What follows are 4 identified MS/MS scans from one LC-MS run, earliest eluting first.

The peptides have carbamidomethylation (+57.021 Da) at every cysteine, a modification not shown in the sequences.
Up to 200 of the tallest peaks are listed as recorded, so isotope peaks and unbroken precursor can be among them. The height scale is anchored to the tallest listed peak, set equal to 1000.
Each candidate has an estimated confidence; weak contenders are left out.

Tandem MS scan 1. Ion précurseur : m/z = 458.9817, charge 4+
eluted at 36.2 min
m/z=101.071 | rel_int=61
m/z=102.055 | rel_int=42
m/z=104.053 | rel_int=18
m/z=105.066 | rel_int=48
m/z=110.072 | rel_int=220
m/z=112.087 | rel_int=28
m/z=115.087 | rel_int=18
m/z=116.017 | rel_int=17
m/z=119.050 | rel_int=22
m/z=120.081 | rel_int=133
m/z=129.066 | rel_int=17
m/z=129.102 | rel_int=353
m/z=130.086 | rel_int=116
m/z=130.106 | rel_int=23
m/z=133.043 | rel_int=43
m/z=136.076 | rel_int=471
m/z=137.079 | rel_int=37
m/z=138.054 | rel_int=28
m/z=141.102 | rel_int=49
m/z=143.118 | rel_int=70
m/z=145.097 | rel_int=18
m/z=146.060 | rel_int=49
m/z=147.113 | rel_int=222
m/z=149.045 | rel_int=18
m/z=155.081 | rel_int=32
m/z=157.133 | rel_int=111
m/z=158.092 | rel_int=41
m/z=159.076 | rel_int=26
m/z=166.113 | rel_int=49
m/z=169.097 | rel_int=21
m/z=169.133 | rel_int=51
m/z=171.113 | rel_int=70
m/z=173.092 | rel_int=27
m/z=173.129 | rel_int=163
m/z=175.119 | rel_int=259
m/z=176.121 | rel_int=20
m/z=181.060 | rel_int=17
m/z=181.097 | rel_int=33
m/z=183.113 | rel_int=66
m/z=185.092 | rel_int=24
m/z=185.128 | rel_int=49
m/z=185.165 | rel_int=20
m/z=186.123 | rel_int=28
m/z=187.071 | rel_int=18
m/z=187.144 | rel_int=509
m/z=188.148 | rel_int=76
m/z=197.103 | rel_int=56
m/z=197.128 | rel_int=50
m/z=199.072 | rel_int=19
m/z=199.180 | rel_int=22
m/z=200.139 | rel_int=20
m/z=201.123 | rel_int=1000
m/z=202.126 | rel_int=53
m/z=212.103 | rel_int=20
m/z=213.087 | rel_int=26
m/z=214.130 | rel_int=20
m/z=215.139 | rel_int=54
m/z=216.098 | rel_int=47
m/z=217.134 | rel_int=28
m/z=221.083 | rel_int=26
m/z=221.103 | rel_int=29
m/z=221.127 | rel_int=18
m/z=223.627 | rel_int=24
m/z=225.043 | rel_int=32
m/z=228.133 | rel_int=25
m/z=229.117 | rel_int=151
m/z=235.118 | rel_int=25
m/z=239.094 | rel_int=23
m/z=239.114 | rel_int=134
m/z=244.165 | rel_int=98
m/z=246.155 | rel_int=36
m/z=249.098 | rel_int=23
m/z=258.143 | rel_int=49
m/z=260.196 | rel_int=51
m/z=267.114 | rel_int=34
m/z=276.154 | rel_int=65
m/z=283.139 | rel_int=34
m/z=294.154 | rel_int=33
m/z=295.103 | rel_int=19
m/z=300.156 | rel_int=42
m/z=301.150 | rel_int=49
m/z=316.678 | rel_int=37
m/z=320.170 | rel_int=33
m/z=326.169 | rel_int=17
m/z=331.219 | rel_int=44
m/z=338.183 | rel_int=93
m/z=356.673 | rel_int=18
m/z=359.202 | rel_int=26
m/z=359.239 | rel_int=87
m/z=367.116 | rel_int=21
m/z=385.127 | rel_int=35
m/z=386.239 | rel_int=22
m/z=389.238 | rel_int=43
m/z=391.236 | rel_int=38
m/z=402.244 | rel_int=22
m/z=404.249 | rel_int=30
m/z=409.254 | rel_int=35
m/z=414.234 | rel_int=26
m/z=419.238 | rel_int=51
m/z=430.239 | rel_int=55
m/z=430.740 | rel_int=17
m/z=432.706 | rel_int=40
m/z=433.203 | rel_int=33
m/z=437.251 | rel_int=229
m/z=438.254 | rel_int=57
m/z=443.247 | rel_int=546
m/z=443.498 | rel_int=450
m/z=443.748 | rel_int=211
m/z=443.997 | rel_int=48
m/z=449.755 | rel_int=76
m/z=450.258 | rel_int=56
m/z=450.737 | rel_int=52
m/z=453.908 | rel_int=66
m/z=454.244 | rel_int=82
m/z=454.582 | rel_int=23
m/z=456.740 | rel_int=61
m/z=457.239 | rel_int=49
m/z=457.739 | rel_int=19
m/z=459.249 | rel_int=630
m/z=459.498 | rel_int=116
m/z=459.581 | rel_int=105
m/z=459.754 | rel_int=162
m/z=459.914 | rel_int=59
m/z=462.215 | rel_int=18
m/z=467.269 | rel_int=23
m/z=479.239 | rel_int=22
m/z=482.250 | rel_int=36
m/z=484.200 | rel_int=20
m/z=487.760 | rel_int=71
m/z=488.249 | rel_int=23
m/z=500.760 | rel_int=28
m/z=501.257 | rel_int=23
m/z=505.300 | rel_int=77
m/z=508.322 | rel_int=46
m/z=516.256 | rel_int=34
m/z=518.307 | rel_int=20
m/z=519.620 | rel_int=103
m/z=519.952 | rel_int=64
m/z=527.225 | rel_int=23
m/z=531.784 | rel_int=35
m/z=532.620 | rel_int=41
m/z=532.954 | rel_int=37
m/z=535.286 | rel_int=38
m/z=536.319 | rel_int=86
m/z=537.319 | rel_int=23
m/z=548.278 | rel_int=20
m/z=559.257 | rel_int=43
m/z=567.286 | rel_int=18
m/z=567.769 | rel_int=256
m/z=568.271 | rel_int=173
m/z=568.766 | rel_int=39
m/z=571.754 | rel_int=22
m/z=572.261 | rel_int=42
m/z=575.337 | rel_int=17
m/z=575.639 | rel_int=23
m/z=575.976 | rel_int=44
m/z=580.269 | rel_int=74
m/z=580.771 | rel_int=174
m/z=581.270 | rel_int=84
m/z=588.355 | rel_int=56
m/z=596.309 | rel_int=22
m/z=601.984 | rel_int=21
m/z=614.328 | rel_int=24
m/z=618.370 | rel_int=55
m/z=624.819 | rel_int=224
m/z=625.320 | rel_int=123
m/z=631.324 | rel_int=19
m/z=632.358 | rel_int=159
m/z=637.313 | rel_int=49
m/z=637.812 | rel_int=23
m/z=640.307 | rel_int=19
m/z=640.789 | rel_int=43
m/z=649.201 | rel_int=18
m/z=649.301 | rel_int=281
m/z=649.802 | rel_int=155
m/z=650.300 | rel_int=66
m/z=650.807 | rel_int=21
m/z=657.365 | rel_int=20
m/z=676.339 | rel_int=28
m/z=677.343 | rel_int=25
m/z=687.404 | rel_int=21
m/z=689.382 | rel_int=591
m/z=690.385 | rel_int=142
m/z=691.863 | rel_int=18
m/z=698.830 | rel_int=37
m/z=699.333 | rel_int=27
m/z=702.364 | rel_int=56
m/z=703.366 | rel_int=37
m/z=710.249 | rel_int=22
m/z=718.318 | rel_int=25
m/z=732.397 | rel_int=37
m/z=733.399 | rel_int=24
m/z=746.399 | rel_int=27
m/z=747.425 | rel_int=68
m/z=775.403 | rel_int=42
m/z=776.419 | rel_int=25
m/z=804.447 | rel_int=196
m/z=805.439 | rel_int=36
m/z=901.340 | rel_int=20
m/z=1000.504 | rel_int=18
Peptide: HTVVVYCDRDTQLAR
Confidence: very strong
Labelled peaks: 101.071 = Imm-Q; 110.072 = Imm-H; 112.087 = Imm-R-NH3; 133.043 = Imm-C(cam); 136.076 = Imm-Y; 137.079 = Imm-Y 13C; 158.092 = y1-NH3; 175.119 = y1; 176.121 = y1 13C; 221.103 = b2-H2O; 239.114 = b2; 246.155 = y2; 320.170 = b3-H2O; 338.183 = b3; 359.239 = y3; 409.254 = a4; 414.234 = TQLA internal; 419.238 = b4-H2O; 430.239 = y7^2; 430.740 = y7^2 13C; 437.251 = b4; 438.254 = b4 13C; 479.239 = y8-NH3^2; 487.760 = y8^2; 508.322 = a5; 518.307 = b5-H2O; 536.319 = b5; 537.319 = b5 13C; 559.257 = y9-NH3^2; 567.769 = y9^2; 568.271 = y9^2 13C; 588.355 = y5; 640.789 = y10-NH3^2; 649.301 = y10^2; 649.802 = y10^2 13C; 650.300 = y10^2 13C2; 650.807 = y10^2 13C3; 698.830 = y11^2; 699.333 = y11^2 13C

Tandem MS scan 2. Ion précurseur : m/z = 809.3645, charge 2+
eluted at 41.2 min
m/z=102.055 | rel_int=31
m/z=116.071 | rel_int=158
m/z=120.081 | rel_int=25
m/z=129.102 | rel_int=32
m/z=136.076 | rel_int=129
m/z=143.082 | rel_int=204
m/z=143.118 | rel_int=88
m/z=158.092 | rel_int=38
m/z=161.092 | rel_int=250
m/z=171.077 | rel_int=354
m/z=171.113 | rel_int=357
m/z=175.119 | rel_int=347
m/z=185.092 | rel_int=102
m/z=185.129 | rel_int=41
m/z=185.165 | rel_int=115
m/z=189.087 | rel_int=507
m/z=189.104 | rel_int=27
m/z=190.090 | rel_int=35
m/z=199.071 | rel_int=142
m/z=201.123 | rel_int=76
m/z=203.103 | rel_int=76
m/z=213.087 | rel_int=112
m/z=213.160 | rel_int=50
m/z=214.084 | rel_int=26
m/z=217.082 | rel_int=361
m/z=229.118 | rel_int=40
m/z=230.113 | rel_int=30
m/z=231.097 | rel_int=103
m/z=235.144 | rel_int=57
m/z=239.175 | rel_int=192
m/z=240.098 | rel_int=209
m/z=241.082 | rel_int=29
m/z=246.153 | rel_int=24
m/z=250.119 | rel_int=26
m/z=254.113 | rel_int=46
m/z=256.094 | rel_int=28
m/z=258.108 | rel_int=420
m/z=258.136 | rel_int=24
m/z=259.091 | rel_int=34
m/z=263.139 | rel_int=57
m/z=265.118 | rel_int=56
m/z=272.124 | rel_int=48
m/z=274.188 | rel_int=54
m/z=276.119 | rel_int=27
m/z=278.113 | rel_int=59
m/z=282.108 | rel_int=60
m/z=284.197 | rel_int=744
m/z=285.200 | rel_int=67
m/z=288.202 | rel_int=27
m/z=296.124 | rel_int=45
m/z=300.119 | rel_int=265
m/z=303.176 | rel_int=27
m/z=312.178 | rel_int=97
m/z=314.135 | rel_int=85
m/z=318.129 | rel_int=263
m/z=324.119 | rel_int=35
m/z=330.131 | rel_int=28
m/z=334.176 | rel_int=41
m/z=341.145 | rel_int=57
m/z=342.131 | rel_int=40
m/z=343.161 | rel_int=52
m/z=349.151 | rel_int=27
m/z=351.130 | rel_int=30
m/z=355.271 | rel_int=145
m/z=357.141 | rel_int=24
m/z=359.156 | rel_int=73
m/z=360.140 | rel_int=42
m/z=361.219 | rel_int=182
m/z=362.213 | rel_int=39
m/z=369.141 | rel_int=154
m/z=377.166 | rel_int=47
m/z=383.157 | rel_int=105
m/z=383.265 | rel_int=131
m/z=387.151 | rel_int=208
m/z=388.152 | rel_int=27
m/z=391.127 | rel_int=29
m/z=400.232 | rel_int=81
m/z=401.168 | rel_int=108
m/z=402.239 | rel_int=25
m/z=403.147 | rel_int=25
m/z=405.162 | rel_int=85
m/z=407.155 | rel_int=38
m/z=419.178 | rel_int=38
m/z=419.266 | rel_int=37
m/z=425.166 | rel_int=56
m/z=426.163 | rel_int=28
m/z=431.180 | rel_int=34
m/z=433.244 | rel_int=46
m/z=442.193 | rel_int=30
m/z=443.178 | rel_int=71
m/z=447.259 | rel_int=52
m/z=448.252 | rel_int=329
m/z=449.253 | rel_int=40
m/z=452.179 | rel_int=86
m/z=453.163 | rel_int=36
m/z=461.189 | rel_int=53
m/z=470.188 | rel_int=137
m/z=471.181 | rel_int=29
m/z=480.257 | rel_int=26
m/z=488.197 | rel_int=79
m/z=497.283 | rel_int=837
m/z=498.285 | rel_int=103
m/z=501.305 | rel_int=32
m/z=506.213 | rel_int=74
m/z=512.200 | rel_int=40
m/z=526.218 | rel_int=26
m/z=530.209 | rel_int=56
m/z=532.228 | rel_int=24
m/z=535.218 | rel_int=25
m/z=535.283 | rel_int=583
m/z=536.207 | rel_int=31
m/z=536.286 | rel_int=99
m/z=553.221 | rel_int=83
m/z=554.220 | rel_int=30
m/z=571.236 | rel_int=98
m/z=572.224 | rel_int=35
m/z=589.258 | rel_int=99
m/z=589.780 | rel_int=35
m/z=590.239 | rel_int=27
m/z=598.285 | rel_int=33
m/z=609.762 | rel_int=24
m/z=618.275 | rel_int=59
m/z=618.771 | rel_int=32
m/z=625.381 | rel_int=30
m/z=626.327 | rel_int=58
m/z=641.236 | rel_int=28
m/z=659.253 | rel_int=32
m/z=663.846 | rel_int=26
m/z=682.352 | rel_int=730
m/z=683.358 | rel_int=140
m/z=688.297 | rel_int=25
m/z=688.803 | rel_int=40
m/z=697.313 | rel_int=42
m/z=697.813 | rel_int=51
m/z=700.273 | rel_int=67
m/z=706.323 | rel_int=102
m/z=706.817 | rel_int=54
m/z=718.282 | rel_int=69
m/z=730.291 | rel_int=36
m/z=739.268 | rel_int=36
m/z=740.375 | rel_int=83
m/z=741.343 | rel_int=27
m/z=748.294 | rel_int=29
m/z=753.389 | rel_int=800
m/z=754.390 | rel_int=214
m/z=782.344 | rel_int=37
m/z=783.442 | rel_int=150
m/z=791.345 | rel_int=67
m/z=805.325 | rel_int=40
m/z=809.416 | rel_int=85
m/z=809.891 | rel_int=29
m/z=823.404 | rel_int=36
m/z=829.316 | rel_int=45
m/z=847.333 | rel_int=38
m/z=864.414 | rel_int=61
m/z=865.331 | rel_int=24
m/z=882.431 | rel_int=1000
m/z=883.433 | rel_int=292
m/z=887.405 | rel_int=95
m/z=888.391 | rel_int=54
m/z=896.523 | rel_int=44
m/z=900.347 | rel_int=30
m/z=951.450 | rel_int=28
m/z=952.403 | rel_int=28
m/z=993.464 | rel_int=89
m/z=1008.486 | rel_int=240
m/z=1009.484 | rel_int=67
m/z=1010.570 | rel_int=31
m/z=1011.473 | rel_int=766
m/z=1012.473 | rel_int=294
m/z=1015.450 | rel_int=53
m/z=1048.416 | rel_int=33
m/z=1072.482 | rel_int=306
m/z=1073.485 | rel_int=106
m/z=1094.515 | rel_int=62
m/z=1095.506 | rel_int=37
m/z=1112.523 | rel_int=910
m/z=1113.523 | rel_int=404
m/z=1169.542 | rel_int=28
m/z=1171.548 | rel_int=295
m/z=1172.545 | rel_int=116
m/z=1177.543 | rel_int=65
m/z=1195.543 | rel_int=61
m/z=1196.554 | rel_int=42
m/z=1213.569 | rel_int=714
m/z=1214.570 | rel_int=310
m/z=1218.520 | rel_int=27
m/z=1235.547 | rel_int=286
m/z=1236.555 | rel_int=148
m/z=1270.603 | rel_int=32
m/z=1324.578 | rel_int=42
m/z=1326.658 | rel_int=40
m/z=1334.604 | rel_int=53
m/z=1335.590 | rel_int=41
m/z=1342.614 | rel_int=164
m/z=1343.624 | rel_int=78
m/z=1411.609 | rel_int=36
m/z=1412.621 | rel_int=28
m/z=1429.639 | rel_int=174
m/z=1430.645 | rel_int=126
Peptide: STSETTEEAFSSSVR
Confidence: very strong
Labelled peaks: 102.055 = Imm-E; 120.081 = Imm-F; 158.092 = y1-NH3; 161.092 = a2; 171.077 = b2-H2O; 175.119 = y1; 185.092 = TT-H2O internal; 189.087 = b2; 190.090 = b2 13C; 199.071 = SE-H2O internal; 203.103 = TT internal; 213.087 = ET-H2O internal; 217.082 = SE internal; 231.097 = ET internal; 241.082 = EE-H2O internal; 258.108 = b3-H2O; 259.091 = EE internal; 274.188 = y2; 276.119 = b3; 300.119 = TSE-H2O internal; 318.129 = TSE internal; 330.131 = EEA internal; 342.131 = TEE-H2O internal; 360.140 = TEE internal; 361.219 = y3; 377.166 = a4; 387.151 = b4-H2O; 388.152 = b4-H2O 13C; 405.162 = b4; 419.178 = TSET internal; 431.180 = TEEA internal; 448.252 = y4; 449.253 = y4 13C; 461.189 = ETTE internal; 488.197 = b5-H2O; 506.213 = b5; 535.283 = y5; 536.286 = y5 13C; 598.285 = y11-H2O^2; 682.352 = y6; 683.358 = y6 13C; 706.323 = y13-H2O^2; 718.282 = b7-H2O; 753.389 = y7; 754.390 = y7 13C; 847.333 = b8-H2O; 864.414 = y8-H2O; 882.431 = y8; 883.433 = y8 13C; 993.464 = y9-H2O; 1011.473 = y9; 1012.473 = y9 13C; 1094.515 = y10-H2O; 1112.523 = y10; 1113.523 = y10 13C; 1213.569 = y11; 1214.570 = y11 13C; 1342.614 = y12; 1343.624 = y12 13C; 1429.639 = y13; 1430.645 = y13 13C
Probable co-eluting peptide: VALVYGQM(ox)NEPPGAR/2 at m/z 809.41, with 171.113 = b2; 284.197 = b3; 303.176 = y3; 383.265 = b4; 400.232 = y4; 497.283 = y5; 626.327 = y6; 887.405 = y8; 1072.482 = y10; 1235.547 = y11

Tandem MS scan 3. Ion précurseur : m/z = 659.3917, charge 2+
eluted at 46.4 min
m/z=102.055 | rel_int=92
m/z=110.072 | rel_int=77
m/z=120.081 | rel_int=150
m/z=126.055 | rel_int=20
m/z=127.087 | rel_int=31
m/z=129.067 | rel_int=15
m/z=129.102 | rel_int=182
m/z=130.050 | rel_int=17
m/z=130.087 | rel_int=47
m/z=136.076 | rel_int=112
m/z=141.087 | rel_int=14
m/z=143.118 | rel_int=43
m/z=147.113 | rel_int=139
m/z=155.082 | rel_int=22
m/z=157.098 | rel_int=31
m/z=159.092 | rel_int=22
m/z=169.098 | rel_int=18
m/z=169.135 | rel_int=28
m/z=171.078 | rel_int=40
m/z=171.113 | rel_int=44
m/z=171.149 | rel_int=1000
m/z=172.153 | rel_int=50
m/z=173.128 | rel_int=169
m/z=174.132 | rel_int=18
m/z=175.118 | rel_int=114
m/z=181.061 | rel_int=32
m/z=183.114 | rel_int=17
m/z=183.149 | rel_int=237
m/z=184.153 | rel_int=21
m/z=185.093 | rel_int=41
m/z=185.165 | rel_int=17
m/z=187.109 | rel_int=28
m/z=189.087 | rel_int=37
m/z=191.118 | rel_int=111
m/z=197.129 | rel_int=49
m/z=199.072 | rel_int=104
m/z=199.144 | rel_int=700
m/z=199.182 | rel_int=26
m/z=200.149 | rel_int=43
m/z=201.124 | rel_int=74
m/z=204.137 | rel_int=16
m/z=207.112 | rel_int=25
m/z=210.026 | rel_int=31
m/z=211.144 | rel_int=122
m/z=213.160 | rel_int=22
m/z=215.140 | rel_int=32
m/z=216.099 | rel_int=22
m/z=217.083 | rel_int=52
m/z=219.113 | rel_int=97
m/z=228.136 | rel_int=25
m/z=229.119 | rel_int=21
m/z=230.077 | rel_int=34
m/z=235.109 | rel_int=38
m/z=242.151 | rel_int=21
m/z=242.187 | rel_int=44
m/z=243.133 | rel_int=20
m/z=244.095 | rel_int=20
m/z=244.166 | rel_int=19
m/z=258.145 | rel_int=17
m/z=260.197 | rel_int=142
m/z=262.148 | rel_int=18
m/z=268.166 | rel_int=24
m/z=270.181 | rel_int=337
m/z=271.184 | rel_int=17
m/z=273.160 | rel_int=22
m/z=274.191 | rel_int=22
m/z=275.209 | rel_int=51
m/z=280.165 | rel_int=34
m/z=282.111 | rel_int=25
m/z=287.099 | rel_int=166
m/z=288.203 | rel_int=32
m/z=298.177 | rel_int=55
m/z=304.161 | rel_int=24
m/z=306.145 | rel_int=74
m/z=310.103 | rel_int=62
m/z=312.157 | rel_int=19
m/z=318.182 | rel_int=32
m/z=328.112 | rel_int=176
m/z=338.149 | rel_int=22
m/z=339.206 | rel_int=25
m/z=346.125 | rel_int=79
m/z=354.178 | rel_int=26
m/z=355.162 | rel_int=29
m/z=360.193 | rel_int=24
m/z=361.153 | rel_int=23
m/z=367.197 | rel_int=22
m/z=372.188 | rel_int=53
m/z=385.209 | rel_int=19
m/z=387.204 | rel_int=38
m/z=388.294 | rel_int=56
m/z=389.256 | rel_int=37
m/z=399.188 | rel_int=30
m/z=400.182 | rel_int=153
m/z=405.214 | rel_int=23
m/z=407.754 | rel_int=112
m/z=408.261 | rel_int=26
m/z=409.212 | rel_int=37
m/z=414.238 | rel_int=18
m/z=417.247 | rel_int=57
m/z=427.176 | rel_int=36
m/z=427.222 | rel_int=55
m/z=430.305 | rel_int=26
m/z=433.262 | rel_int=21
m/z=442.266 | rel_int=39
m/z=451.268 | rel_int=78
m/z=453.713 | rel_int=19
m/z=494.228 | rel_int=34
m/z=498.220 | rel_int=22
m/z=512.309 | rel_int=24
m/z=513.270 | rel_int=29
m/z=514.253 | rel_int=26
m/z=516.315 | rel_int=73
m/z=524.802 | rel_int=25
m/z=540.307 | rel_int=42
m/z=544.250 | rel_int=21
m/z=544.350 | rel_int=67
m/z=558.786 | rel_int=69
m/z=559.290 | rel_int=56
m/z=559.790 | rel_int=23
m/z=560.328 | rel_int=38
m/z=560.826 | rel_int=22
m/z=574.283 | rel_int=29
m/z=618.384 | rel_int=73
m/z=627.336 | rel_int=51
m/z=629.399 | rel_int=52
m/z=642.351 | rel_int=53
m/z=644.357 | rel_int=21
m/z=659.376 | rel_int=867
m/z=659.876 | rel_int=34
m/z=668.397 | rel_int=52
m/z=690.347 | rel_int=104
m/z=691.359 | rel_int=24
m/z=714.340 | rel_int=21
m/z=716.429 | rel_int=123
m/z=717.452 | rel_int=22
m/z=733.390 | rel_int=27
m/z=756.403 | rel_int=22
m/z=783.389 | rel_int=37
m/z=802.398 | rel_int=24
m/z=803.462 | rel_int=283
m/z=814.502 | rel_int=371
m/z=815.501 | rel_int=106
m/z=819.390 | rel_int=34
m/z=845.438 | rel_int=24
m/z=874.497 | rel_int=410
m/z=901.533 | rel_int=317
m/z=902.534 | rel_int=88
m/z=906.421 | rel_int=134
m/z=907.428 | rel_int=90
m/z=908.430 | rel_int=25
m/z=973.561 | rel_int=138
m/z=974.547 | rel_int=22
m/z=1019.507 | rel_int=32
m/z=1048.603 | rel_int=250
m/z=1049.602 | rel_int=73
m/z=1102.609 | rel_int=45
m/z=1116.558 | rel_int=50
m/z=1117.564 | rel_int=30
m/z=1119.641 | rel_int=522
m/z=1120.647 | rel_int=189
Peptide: VVAFSPVTELKK
Confidence: very strong
Labelled peaks: 102.055 = Imm-E; 120.081 = Imm-F; 129.102 = y1-H2O; 130.087 = y1-NH3; 143.118 = VA-CO internal; 147.113 = y1; 157.098 = SP-CO internal; 169.135 = PV-CO internal; 171.113 = VA internal; 171.149 = a2; 172.153 = a2 13C; 173.128 = VT-CO internal; 174.132 = VT-CO internal 13C; 183.114 = VT-H2O internal; 185.093 = SP internal; 191.118 = AF-CO internal; 197.129 = PV internal; 199.144 = b2; 200.149 = b2 13C; 201.124 = VT internal; 207.112 = FS-CO internal; 215.140 = EL-CO internal; 219.113 = AF internal; 235.109 = FS internal; 242.187 = a3; 243.133 = EL internal; 270.181 = b3; 271.184 = b3 13C; 275.209 = y2; 280.165 = PVT-H2O internal; 298.177 = PVT internal; 306.145 = AFS internal; 318.182 = VAF internal; 385.209 = SPVT internal; 388.294 = y3; 389.256 = a4; 405.214 = VAFS internal; 407.754 = y7^2; 417.247 = b4; 427.222 = PVTE internal; 442.266 = y8-H2O^2; 451.268 = y8^2; 524.802 = y9^2; 540.307 = PVTEL internal; 560.328 = y10^2; 560.826 = y10^2 13C; 618.384 = y5; 668.397 = PVTELK internal; 717.452 = y6; 814.502 = y7; 815.501 = y7 13C; 901.533 = y8; 902.534 = y8 13C; 1048.603 = y9; 1049.602 = y9 13C; 1102.609 = y10-NH3; 1119.641 = y10; 1120.647 = y10 13C

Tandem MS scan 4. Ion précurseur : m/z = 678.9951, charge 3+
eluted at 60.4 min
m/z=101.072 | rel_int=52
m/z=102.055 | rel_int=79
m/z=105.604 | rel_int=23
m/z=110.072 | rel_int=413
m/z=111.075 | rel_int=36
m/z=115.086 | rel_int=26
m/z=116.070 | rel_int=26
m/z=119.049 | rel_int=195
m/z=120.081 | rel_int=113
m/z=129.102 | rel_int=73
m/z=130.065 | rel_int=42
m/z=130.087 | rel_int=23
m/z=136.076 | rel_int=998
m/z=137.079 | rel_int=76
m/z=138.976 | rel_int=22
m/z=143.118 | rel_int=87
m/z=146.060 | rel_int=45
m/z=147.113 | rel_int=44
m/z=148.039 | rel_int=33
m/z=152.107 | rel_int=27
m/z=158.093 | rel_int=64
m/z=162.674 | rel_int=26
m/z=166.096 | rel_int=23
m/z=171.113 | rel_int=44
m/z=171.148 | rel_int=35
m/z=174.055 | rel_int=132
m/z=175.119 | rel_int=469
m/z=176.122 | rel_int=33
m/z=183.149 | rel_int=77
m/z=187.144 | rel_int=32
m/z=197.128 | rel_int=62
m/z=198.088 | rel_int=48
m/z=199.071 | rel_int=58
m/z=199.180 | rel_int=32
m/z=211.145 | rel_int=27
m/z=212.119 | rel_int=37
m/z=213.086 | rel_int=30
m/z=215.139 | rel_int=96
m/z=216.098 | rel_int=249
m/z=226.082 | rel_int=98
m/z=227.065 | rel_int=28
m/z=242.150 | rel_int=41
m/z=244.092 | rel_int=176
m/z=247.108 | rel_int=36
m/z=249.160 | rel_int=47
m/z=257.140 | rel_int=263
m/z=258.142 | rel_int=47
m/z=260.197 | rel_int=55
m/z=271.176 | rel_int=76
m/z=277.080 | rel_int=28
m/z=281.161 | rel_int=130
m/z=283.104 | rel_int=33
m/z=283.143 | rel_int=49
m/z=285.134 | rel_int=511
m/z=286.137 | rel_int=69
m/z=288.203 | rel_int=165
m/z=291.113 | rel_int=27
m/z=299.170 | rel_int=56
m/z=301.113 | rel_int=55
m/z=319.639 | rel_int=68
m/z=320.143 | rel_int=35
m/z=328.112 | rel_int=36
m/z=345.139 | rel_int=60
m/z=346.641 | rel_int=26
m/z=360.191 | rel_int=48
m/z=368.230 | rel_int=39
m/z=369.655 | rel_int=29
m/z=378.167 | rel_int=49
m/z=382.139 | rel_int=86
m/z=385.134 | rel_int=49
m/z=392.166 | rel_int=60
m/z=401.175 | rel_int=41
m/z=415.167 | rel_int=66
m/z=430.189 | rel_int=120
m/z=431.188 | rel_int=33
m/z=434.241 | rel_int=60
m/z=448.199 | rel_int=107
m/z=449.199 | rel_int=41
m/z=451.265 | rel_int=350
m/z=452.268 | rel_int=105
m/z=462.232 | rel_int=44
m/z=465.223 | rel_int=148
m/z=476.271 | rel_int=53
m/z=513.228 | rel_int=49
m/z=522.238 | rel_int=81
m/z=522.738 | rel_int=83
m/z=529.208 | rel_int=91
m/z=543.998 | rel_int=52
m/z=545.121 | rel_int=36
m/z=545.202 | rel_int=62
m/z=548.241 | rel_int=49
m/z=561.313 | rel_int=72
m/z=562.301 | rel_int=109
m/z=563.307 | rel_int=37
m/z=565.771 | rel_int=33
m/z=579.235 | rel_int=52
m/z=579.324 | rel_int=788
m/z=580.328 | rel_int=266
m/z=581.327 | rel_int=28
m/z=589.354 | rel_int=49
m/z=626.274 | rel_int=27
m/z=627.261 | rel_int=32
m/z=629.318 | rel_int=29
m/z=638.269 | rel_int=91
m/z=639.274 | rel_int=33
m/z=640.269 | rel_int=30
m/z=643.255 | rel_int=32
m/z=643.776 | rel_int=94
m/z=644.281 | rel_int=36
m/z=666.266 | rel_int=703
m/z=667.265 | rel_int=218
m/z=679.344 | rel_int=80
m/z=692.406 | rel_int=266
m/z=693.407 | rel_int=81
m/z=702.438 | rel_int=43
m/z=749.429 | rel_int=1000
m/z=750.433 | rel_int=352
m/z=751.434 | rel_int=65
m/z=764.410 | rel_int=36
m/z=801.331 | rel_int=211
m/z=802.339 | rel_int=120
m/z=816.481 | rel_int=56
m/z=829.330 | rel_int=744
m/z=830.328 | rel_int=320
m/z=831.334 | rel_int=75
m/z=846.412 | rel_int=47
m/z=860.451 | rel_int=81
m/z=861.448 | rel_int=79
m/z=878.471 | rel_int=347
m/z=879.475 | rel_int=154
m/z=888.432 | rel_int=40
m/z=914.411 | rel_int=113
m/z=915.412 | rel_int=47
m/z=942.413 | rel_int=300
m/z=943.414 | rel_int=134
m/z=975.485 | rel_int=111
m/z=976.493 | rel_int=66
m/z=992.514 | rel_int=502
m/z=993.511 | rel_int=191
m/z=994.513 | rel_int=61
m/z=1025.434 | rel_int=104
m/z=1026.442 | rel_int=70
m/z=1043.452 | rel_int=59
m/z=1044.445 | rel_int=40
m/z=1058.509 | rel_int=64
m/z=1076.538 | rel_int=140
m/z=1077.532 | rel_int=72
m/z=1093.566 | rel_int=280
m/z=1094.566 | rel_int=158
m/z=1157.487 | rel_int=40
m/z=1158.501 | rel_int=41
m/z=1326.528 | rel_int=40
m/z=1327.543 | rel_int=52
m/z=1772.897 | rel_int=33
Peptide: TFSFCGTIEYMAPEIIR
Confidence: strong
Labelled peaks: 102.055 = Imm-E; 120.081 = Imm-F; 136.076 = Imm-Y; 137.079 = Imm-Y 13C; 158.093 = y1-NH3; 175.119 = y1; 176.122 = y1 13C; 271.176 = y2-NH3; 288.203 = y2; 643.255 = b5; 801.331 = b7; 802.339 = b7 13C; 914.411 = b8; 915.412 = b8 13C; 975.485 = y8-NH3; 976.493 = y8-NH3 13C; 992.514 = y8; 993.511 = y8 13C; 994.513 = y8 13C2; 1025.434 = b9-H2O; 1026.442 = b9-H2O 13C; 1043.452 = b9

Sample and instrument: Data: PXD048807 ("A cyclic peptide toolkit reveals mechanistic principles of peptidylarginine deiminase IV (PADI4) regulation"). Derived from Mus musculus. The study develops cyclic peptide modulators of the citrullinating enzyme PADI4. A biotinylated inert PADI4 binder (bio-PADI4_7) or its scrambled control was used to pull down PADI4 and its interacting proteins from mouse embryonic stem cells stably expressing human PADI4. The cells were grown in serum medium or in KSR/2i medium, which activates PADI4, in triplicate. Sample conditions: strain: E14 mouse embryonic stem cells; material: cell lysate; genotype: stable expression of human PADI4; extract: cyclic peptide pull-down. Protease for the digest: trypsin. Run on Q Exactive, fragmented with HCD.